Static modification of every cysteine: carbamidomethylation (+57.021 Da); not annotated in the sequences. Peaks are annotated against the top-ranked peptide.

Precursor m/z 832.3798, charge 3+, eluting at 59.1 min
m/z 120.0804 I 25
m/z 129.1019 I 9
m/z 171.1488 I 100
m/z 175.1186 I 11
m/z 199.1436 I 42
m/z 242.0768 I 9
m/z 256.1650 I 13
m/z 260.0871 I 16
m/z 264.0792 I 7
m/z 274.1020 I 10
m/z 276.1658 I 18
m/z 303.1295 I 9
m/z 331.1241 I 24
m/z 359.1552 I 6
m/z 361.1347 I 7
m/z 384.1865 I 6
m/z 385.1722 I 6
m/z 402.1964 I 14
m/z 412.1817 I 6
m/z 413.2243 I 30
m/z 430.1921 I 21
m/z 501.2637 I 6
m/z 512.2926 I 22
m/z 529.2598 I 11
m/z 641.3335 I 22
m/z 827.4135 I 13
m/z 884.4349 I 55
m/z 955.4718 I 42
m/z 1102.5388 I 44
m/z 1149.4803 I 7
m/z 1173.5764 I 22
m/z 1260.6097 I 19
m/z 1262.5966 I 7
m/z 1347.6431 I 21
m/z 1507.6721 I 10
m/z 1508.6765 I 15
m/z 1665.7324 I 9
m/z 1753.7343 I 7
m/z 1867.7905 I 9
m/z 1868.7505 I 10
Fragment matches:
- 175.12: y1 +R
- 276.17: y2 +T
- 413.22: y3 +H
- 512.29: y4 +V
- 641.33: y5 +E
- 827.41: y6 +W
- 884.43: y7 +G
- 955.47: y8 +A
- 1102.54: y9 +F
- 1173.58: y10 +A
- 1260.61: y11 +S
- 1347.64: y12 +S
- 1507.67: y13 +C
- 1665.73: y15 +GT
- 1867.79: y17 +DS
- 199.14: b2 +VV
- 256.17: b3 +G
- 529.26: b6 +SDA
- 171.15: a2
- 501.26: a6
- 242.08: internal GSD-H2O
- 260.09: internal GSD
- 274.10: internal SDA
- 331.12: internal GSDA
- 359.16: internal VGSD
- 361.13: internal DSGT
- 120.08: immonium F
- 1508.68: y13 M+1
Candidate: VVGSDAVDSGTCSSAFAGWEVHTR (very high)
Mods: only the fixed ones
Mass error: -0.3 ppm
Backbone bonds with an ion: 18 of 23
Protein: Zinc finger CCCH-type with G patch domain-containing protein (ZGPAT, Q8N5A5)
Taxon: Homo sapiens
Residues the ladder does not order: S4-A6, D8-S9, G10-T11

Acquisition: Derived from Homo sapiens. Recorded for this sample: clinical group: histologically normal; time: adult; material: B cells; extract: basic reversed-phase peptide fractionation; method: basic reversed-phase fractionation, LTQ Orbitrap Elite; fraction: 13. Fragmentation mode: HCD.